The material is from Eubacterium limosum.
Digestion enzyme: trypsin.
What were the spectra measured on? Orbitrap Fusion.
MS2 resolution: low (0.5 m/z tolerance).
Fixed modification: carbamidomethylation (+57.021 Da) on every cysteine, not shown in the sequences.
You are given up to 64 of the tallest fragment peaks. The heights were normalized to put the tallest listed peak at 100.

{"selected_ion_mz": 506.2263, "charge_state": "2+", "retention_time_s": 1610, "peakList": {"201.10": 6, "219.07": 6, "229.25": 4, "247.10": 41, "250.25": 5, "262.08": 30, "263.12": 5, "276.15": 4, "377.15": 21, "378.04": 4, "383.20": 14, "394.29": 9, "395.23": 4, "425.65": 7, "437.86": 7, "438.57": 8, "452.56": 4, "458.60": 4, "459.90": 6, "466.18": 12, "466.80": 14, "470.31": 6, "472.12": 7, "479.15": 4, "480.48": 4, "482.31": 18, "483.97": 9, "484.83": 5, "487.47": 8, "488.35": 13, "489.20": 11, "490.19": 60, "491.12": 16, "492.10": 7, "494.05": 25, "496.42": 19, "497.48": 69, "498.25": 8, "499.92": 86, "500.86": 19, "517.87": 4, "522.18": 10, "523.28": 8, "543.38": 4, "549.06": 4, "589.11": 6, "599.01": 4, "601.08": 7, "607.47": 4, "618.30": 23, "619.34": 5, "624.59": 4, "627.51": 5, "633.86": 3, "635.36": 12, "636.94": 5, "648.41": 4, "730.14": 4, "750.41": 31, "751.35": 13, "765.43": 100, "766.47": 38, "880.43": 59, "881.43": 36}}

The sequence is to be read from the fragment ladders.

The neutral mass of the precursor (m/z 506.2263, 2+) is 1010.438 Da.

We read the y series from the C-terminus, starting from water plus a proton (19.018):
y2 262.08: +243.06 = a gap that fits D + K/Q, or E + N, or G + W, or R + S (order open)
y3 377.15: +115.07 = D
y4 490.19: +113.04 = L/I
y5 618.30: +128.11 = K/Q
y6 765.43: +147.13 = F
y7 880.43: +115.00 = D
Final y -> MH+: 131.02 = M

In the b series, reading runs from the N-terminus and begins at a proton (1.007):
b2 247.10: +246.09 = a gap that fits D + M, or F + V, or M(+15.99) + V (order open)
b3 394.29: +147.19 = F
b4 522.18: +127.89 = K/Q
b5 635.36: +113.18 = L/I
b6 750.41: +115.05 = D
What remains between the final b ion and the whole peptide (MH+, less water)? 243.02 = a gap that fits D + K/Q, or E + N, or G + W, or R + S (order open)

Together the steps give MDF(K/Q)LD<gap 243.06>, with each open stretch written as its mass. L = Leu or Ile.

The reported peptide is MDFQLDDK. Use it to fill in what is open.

243.06: DK, 243.122 by calculation
Peptide mass: 1010.438 Da (calculated).

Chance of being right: 99%
Annotated peaks: 262.08 y2 +DK; 377.15 y3 +D; 490.19 y4 +L; 618.30 y5 +Q; 765.43 y6 +F; 383.20 y6^2+; 880.43 y7 +D; 247.10 b2 +MD; 394.29 b3 +F; 522.18 b4 +Q; 635.36 b5 +L; 750.41 b6 +D; 219.07 a2; 497.48 parent-H2O^2+; 378.04 y3 isotope; 491.12 y4 isotope; 619.34 y5 isotope; 751.35 b6 isotope; 766.47 y6 isotope; 881.43 y7 isotope